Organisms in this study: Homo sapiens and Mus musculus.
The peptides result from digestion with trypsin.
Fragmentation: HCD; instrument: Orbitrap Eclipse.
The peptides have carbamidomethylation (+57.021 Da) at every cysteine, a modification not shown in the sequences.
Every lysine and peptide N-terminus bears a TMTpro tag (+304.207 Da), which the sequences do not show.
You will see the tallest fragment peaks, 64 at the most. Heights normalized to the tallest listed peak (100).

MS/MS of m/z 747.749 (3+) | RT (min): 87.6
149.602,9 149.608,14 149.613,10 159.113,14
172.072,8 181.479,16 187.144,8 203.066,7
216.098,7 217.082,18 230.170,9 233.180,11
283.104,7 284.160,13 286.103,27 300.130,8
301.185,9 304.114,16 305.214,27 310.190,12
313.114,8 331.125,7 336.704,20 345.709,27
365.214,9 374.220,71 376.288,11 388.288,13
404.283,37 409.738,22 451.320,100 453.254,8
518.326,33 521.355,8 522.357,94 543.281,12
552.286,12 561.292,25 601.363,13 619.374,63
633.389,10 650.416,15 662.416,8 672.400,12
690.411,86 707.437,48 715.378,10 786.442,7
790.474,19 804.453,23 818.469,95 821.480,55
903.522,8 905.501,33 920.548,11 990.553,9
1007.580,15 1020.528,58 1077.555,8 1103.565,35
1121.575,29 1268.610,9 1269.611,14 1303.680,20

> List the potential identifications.
VNTAGASDTLSVNGQAK
Reliability: confident, 99%

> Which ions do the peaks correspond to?
451.320	y1
522.357	y2
650.416	y3
707.437	y4
821.480	y5
920.548	y6
1007.580	y7
404.283	b1
518.326	b2
619.374	b3
690.411	b4
818.469	b6
905.501	b7
1020.528	b8
1121.575	b9
633.389	y3-NH3
345.709	y4-NH3++
804.453	y5-NH3
903.522	y6-NH3
990.553	y7-NH3
601.363	b3-H2O
672.400	b4-H2O
1103.565	b9-H2O
1303.680	b11-H2O
376.288	a1
662.416	a4
790.474	a6
172.072	internal NG
203.066	internal SD
216.098	internal NT
217.082	internal DT
286.103	internal SDT-H2O
300.130	internal NGQ
304.114	internal SDT
331.125	internal GASD
305.214	cleaved tag

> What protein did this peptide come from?
Golgi resident protein GCP60 (Acbd3, Q8BMP6, Mus musculus), residues 320 to 336.

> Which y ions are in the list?
y1, y2, y3, y4, y5, y6 and y7.

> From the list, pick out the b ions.
b1, b2, b3, b4, b6, b7, b8 and b9.